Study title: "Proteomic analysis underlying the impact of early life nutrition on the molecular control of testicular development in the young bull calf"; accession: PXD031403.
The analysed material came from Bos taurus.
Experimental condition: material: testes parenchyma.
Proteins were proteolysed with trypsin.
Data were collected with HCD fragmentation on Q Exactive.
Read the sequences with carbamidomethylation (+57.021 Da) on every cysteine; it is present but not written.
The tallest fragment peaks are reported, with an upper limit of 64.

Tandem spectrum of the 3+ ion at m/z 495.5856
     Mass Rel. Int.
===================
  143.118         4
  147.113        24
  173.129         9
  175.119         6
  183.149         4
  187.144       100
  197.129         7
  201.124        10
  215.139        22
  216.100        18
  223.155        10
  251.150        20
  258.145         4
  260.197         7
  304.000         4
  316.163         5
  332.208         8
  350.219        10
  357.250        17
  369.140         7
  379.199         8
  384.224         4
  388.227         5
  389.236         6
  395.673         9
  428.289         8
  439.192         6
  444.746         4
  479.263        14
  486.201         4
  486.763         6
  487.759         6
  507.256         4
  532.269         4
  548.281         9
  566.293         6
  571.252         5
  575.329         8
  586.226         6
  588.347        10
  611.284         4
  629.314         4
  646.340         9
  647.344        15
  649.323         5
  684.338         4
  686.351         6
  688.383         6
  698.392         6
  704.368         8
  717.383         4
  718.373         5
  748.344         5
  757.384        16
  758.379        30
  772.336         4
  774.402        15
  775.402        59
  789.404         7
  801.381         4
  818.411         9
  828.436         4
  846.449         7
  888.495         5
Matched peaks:
m/z 147.113: y1
m/z 260.197: y2
m/z 357.250: y3
m/z 428.289: y4
m/z 575.329: y5
m/z 704.368: y6
m/z 818.411: y7
m/z 251.150: b2
m/z 350.219: b3
m/z 479.263: b4
m/z 566.293: b5
m/z 686.351: y6-H2O
m/z 801.381: y7-NH3
m/z 332.208: b3-H2O
m/z 548.281: b5-H2O
m/z 649.323: b6-H2O
m/z 223.155: a2
Sequences that fit:
1. HLVESTNEM[+15.9949]APLK, probability 0.99
Formula: C63H105N17O22S | Intensity explained: 26% | Protein: UDP-glucose ceramide glucosyltransferase-like 1 (UGGT1, A0AAA9TE87) | Residues: 307-319 | Taxon: Bos taurus | Precursor neutral mass: 1483.735 Da